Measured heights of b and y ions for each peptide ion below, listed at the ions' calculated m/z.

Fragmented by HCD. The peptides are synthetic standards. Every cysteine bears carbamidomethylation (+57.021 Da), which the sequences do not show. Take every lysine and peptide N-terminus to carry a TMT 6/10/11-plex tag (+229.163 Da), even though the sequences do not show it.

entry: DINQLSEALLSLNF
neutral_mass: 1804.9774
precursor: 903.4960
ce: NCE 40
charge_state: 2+
mass_to_charge: [166.086,280.129,345.197,458.281,572.324,700.383,813.467,900.499,1029.541,1100.578,1213.663]
y: [4,8,18,19,34,100,41,19,36,42,8]
ion: ["y1","y2","b1","b2","b3","b4","b5","b6","b7","b8","b9"]

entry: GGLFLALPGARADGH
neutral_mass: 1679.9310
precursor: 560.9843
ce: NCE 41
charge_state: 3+
mass_to_charge: [156.077,213.098,287.192,328.125,344.213,390.691,399.162,457.297,604.366,626.300,683.322,717.450,734.927,780.375,788.487,893.459,901.571,964.496]
y: [23,12,3,2,10,26,3,56,100,7,8,43,2,37,23,2,1,2]
ion: ["y1","y2","b1","y3","b2","y8^2+","y4","b3","b4","y6","y7","b5","b13^2+","y8","b6","y9","b7","y10"]

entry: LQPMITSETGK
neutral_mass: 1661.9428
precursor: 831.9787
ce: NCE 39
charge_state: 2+
mass_to_charge: [343.254,376.276,433.297,471.313,534.345,568.366,663.387,699.406,750.419,812.490,851.467,913.538,964.551,1000.570,1095.592,1129.612,1192.645,1230.660,1320.703]
y: [99,15,25,100,28,5,8,18,17,11,27,4,9,2,4,3,36,2,4]
ion: ["b1","y1","y2","b2","y3","b3","y4","b4","y5","b5","y6","b6","y7","b7","y8","b8","y9","b9","y10"]

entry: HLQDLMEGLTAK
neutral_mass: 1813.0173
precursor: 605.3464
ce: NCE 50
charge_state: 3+
mass_to_charge: [184.118,240.660,304.690,362.203,367.229,376.276,418.745,447.313,480.313,548.361,608.372,661.445,718.466,723.399,724.405,836.483,847.509,967.523]
y: [4,3,16,56,100,39,1,31,42,24,12,2,4,64,29,6,1,1]
ion: ["b1^2+","b2^2+","b3^2+","b4^2+","b1","y1","b5^2+","y2","b2","y3","b3","y4","y5","b4","y11^2+","b5","y6","b6"]